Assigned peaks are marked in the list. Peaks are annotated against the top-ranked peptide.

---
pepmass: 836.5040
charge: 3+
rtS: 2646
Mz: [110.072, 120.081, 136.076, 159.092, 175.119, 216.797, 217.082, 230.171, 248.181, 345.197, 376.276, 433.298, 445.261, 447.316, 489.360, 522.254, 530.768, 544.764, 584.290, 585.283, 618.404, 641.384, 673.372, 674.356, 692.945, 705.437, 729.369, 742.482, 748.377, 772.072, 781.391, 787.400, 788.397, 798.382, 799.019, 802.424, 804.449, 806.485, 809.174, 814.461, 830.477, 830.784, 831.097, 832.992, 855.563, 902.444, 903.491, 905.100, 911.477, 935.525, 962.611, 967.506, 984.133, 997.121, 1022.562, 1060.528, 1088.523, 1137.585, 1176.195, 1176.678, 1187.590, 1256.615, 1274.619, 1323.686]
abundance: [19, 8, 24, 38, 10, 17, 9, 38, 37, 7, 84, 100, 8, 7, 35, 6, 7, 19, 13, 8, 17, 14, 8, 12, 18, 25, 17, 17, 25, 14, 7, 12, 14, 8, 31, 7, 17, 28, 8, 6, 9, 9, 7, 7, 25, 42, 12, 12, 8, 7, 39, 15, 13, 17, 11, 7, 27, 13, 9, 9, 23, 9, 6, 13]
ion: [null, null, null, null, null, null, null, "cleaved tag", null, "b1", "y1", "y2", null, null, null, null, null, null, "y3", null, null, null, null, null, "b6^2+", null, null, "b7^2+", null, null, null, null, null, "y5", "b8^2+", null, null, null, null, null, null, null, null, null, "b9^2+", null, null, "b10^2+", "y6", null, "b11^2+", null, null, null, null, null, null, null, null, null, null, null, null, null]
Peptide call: [TMT6plex]-DK[TMT6plex]PLK[TMT6plex]DVIIVDC[Trioxidation]GK[TMT6plex]
How sure: 90%
Modified residues: a TMT 6/10/11-plex tag on the N-terminus, a TMT 6/10/11-plex tag on K2, a TMT 6/10/11-plex tag on K5, trioxidation on C12 and a TMT 6/10/11-plex tag on K14 | Monoisotopic mass: 2506.4852 Da | Error: +2.0 ppm | Matched intensity: 35% | Cleavages seen: 9 of 13 | Taxon: Rattus norvegicus | Residues the ladder does not order: K2-D6

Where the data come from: The sample is from Rattus norvegicus. Experimental condition: material: adenohypophysis; multiplexed conditions: negative control and GnRH (gonadorelin) treated. The digestion used trypsin. Instrument used: Q Exactive HF. Fragmentation used: HCD.